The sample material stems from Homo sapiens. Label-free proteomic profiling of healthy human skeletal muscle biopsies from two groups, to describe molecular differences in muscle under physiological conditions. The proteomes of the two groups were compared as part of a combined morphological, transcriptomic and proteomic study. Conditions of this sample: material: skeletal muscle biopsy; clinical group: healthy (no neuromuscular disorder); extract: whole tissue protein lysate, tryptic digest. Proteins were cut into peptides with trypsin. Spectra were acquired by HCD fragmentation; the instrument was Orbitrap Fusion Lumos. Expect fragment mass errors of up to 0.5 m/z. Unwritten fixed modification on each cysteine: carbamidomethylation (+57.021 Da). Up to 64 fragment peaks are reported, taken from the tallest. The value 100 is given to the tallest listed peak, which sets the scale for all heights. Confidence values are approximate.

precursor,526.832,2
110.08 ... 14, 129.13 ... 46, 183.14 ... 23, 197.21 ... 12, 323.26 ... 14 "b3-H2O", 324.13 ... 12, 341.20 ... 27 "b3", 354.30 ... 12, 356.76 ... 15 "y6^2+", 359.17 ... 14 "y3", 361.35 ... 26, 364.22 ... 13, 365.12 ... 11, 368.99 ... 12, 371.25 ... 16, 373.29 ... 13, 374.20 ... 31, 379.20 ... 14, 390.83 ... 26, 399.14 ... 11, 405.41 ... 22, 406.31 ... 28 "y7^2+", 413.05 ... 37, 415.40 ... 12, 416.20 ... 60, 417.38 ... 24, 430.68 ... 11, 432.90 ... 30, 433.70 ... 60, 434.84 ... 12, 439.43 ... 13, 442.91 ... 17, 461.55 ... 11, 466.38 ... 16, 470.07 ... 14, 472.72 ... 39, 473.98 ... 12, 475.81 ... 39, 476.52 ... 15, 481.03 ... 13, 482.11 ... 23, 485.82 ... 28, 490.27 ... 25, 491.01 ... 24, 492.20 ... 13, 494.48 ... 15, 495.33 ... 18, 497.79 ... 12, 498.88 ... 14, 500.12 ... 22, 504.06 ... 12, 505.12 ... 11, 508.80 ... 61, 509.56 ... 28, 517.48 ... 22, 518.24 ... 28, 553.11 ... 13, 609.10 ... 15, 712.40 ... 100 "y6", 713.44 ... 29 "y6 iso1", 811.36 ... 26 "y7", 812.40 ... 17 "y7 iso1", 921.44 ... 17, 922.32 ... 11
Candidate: KIVPQKPSR (prob. 0.90)
Chemical formula: C47H85N15O12 | Intensity explained: 19% | Bonds covered: 3 of 8 | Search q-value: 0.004 | Protein: Titin (TTN, Q8WZ42) | Organism: Homo sapiens | Measured neutral mass: 1051.649 Da | Stretches of unproven order: K1-I2, P4-K6, P7-R9